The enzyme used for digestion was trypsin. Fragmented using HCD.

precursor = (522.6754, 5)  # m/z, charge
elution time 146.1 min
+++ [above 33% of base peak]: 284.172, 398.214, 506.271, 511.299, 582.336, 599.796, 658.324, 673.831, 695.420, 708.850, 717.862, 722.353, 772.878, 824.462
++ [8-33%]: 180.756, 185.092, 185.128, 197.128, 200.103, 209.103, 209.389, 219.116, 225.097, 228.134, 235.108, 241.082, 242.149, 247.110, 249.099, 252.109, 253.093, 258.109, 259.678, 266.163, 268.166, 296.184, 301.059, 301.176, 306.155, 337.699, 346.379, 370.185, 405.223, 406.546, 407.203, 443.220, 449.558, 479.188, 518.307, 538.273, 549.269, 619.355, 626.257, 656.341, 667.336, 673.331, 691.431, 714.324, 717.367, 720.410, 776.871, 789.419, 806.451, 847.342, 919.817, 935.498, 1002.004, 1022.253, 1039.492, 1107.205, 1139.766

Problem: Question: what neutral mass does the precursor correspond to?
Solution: The m/z less the proton mass (1.00728), all multiplied by 5, is 2608.341 Da.

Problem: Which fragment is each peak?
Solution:
y2	284.17
y3	398.21
y4	511.30
y5	582.34
y6	695.42
y7	824.46
b4	407.20
b5	506.27
b6	619.36
b7	720.41
b11(2+)	599.80
b12(2+)	673.33
b13(2+)	708.85
b14(2+)	772.88
y2-H2O	266.16
y7-H2O	806.45
y8-NH3	935.50
b6-H2O(2+)	301.18
a3	242.15
LA internal	185.13
AQ internal	200.10
AH internal	209.10
HD-CO internal	225.10
LN internal	228.13
NH internal	252.11
HD internal	253.09
QE internal	258.11
PAH internal	306.16
PAHV internal	405.22
PEHD internal	479.19
PAHVL internal	518.31
PEHDF internal	626.26
b12(2+) isotope	673.83

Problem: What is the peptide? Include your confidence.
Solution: TPAHVLTPEHDFAQIQELALNHK, 0.99

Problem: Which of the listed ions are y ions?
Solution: y2, y3, y4, y5, y6 and y7.

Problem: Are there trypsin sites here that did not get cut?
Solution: None were missed.

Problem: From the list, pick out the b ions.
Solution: b4, b5, b6, b7, b11, b12, b13 and b14.